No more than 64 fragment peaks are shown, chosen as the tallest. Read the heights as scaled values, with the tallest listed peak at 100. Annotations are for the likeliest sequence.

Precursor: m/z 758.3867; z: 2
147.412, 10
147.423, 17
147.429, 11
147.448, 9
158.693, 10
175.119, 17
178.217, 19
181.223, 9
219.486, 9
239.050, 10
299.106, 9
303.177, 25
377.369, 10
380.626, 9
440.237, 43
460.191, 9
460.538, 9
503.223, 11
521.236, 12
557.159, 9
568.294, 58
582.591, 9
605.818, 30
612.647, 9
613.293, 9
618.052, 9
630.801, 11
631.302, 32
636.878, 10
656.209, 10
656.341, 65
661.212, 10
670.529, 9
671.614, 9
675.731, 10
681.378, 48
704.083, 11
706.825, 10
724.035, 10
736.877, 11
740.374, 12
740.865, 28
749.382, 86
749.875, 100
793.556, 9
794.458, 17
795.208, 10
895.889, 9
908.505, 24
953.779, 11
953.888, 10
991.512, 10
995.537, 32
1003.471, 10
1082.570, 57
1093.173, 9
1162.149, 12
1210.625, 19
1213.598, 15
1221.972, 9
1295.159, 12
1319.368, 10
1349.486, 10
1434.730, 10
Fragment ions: 175.119 [y1] | 303.177 [y2] | 440.237 [y3] | 568.294 [y4] | 681.378 [y5] | 794.458 [y6] | 908.505 [y7] | 995.537 [y8] | 1082.570 [y9] | 1210.625 [y10] | 605.818 [y10++] | 656.341 [y11++] | 521.236 [b5] | 1213.598 [b11] | 503.223 [b5-H2O] | 749.382 [precursor-H2O++] | 749.875 [precursor-NH3++]
Peptide: GFTQSSNLIQHQR, probability 0.99
Molecular formula: C64H102N22O21 | Matched intensity: 56% | Precursor neutral mass: 1514.759 Da | Residues the ladder does not order: G1-F2

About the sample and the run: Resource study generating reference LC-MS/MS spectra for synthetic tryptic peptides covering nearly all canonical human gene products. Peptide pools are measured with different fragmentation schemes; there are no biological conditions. Sample details: run type: standard. Note that fragmentation was by HCD. The peptides are synthetic standards.